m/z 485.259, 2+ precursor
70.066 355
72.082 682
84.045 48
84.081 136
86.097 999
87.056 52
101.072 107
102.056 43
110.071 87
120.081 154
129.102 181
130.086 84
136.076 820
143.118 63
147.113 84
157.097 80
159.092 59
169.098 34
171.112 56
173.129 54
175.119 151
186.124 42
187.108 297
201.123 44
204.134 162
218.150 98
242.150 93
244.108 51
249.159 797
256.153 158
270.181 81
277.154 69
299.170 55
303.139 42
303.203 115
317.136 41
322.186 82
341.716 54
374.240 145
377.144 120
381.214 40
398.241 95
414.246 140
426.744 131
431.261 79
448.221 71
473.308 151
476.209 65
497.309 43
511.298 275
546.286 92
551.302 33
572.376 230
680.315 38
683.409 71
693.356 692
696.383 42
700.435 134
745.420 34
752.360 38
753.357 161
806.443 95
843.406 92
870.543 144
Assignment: YIFDNVAK, probability 90%
Modified residues: none
Monoisotopic mass: 968.4967 Da
Bonds covered: 6 of 7
Matched peaks:
147.113,y1
218.150,y2
431.261,y4
546.286,y5
693.356,y6
806.443,y7
277.154,b2
752.360,b6
129.102,y1-H2O
130.086,y1-NH3
201.123,y2-NH3
249.159,a2
143.118,int VA-CO
171.112,int VA
377.144,int FDN
72.082,imm(V)
84.081,imm(K-NH3)
86.097,imm(L/I)
87.056,imm(N)
120.081,imm(F)
136.076,imm(Y)

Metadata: Taxon: Homo sapiens. Sample conditions: strain: HEK293T; material: cells. MS2 fragmentation method: HCD.